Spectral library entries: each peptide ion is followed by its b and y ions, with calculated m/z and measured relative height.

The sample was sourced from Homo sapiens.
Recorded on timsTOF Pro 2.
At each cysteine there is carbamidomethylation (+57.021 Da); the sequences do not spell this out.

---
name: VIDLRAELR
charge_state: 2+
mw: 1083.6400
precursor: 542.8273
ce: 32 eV
peak_mz: [288.203, 328.187, 417.246, 441.271, 488.283, 597.372, 668.409, 797.452, 872.495]
h: [100, 48, 14, 38, 32, 45, 32, 90, 68]
label: ["y2", "b3", "y3", "b4", "y4", "b5", "b6", "b7", "y7"]

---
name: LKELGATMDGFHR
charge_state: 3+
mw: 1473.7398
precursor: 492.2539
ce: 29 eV
peak_mz: [258.638, 312.178, 371.229, 381.671, 432.195, 459.246, 484.313, 496.224, 508.758, 516.268, 582.292, 612.372, 617.288, 631.295, 713.419, 762.335, 863.383, 991.441]
h: [36, 26, 12, 30, 45, 21, 9, 49, 9, 100, 45, 51, 59, 56, 57, 9, 61, 20]
label: ["y4^2", "y2", "b3", "y6^2", "y7^2", "y3", "b4", "y9^2", "b10^2", "y4", "b11^2", "b6", "y11^2", "y5", "b7", "y6", "y7", "y9"]

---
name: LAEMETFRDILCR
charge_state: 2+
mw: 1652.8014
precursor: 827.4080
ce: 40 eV
peak_mz: [314.171, 335.150, 445.212, 448.234, 561.318, 676.345, 832.446, 1080.562, 1093.498, 1206.582, 1209.604, 1319.666]
h: [31, 39, 29, 100, 57, 58, 14, 36, 14, 64, 14, 15]
label: ["b3", "y2", "b4", "y3", "y4", "y5", "y6", "y8", "b9", "b10", "y9", "b11"]

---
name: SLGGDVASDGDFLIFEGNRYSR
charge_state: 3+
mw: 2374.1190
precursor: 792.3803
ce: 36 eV
peak_mz: [258.145, 430.193, 514.749, 571.291, 600.299, 701.367, 787.392, 844.905, 888.421, 923.940, 973.474, 1028.491, 1030.987, 1059.498, 1088.009]
h: [36, 15, 15, 14, 54, 100, 71, 42, 89, 88, 54, 36, 94, 75, 28]
label: ["b3", "b5", "y8^2", "y9^2", "b7", "y11^2", "y13^2", "y14^2", "y15^2", "y16^2", "y17^2", "y8", "y18^2", "y19^2", "y20^2"]

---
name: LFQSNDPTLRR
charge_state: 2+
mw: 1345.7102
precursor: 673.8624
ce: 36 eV
peak_mz: [389.218, 444.304, 476.250, 642.405, 705.320, 757.432, 903.421, 1172.606]
h: [24, 66, 42, 100, 55, 10, 11, 39]
label: ["b3", "y3", "b4", "y5", "b6", "y6", "b8", "b10"]

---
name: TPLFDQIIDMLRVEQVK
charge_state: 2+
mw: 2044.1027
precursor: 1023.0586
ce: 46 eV
peak_mz: [312.192, 374.240, 459.260, 503.282, 574.287, 602.351, 702.346, 758.452, 815.430, 871.536, 928.514, 1002.576, 1043.541, 1117.603, 1230.688, 1343.771, 1443.766, 1471.830, 1586.857, 1671.877]
h: [100, 11, 93, 45, 63, 28, 35, 52, 24, 49, 39, 39, 14, 54, 36, 52, 11, 28, 47, 11]
label: ["b3", "y3", "b4", "y4", "b5", "y5", "b6", "y6", "b7", "y7", "b8", "y8", "b9", "y9", "y10", "y11", "b12", "y12", "y13", "b14"]

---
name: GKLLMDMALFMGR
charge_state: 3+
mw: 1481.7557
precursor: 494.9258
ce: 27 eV
peak_mz: [363.181, 412.292, 510.249, 623.333, 658.359, 694.370, 789.400, 860.437, 940.438, 973.521]
h: [16, 17, 100, 53, 14, 63, 15, 30, 12, 6]
label: ["y3", "b4", "y4", "y5", "b6", "y6", "b7", "b8", "y8", "b9"]

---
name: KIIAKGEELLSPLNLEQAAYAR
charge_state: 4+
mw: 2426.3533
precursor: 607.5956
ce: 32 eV
peak_mz: [242.186, 246.156, 355.270, 409.219, 426.307, 480.257, 548.342, 551.294, 554.402, 591.858, 640.385, 666.849, 679.352, 723.391, 740.466, 753.948, 808.395, 810.490, 844.454, 921.479, 982.593, 1035.522, 1095.677, 1148.606, 1182.709]
h: [10, 20, 17, 8, 51, 47, 37, 49, 34, 55, 29, 52, 100, 17, 7, 15, 64, 36, 24, 17, 17, 14, 41, 16, 18]
label: ["b2", "y2", "b3", "y3", "b4", "y4", "b10^2", "y5", "b5", "b11^2", "b12^2", "y12^2", "y6", "y13^2", "b7", "b14^2", "y7", "b15^2", "y15^2", "y8", "b9", "y9", "b10", "y10", "b11"]

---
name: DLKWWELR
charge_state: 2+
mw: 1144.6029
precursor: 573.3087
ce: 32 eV
peak_mz: [288.203, 417.246, 543.293, 603.325, 789.404, 917.499, 971.499]
h: [95, 71, 44, 100, 80, 20, 21]
label: ["y2", "y3", "b4", "y4", "y5", "y6", "b7"]

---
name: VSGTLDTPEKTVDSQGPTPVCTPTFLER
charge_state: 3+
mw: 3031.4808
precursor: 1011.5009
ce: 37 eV
peak_mz: [304.162, 345.177, 417.246, 512.250, 573.288, 610.311, 672.338, 674.336, 709.361, 737.872, 762.414, 779.883, 808.394, 845.417, 907.444, 1005.505, 1023.493, 1067.036, 1085.520, 1129.573, 1136.044, 1180.084, 1219.614, 1230.607, 1235.094, 1288.121, 1320.662, 1343.669, 1344.663, 1417.714, 1423.698, 1430.701, 1474.736, 1558.760, 1615.781]
h: [27, 23, 10, 23, 22, 49, 51, 10, 47, 54, 12, 56, 38, 28, 84, 61, 45, 27, 10, 56, 100, 27, 66, 10, 30, 27, 21, 12, 10, 33, 10, 35, 11, 30, 52]
label: ["y2", "b4", "y3", "y8^2", "b6", "y10^2", "b13^2", "b7", "y12^2", "y13^2", "y6", "b15^2", "b16^2", "y15^2", "b18^2", "b20^2", "y8", "y19^2", "b21^2", "b11", "b22^2", "y21^2", "y10", "y22^2", "b24^2", "y23^2", "y11", "b13", "y24^2", "y12", "y26^2", "b14", "y13", "b15", "b16"]